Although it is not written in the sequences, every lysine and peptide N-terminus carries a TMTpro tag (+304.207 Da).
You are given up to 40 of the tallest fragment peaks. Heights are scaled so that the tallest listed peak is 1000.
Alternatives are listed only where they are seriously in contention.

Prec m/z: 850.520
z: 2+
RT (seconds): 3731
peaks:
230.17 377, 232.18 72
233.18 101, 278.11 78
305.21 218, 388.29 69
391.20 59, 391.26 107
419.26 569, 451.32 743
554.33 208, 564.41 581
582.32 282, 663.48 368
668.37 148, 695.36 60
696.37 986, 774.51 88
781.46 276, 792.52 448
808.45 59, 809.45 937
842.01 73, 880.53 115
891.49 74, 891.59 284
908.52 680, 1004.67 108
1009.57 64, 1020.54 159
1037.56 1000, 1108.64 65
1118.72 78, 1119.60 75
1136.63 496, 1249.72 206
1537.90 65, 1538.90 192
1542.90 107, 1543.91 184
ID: NYNLVEVLK - 99%
Modifications: only the fixed ones; Calculated mass: 1699.0166 Da; Matched intensity: 88%; Protein match: Heparin cofactor 2 (Serpind1, P49182); Protein positions: 381-389; Taxon: Mus musculus
Matched peaks:
278.11	int(YN)
305.21	whole tag
391.20	int(YNL)
391.26	a1
419.26	b1
451.32	y1
554.33	a2
564.41	y2
582.32	b2
663.48	y3
668.37	a3
696.37	b3
774.51	y4-18
781.46	a4
792.52	y4
809.45	b4
842.01	p-17^2
880.53	a5
891.49	b5-17
891.59	y5
908.52	b5
1004.67	y6
1009.57	a6
1020.54	b6-17
1037.56	b6
1108.64	a7
1118.72	y7
1119.60	b7-17
1136.63	b7
1249.72	b8

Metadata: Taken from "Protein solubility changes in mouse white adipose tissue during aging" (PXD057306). Species sampled: Mus musculus. Conditions of this sample: run type: fraction series; material: white adipose tissue; fraction: basic pH reverse phase fraction 40. Protein digestion was performed with trypsin. Note that the data were acquired on Q Exactive HF with HCD fragmentation.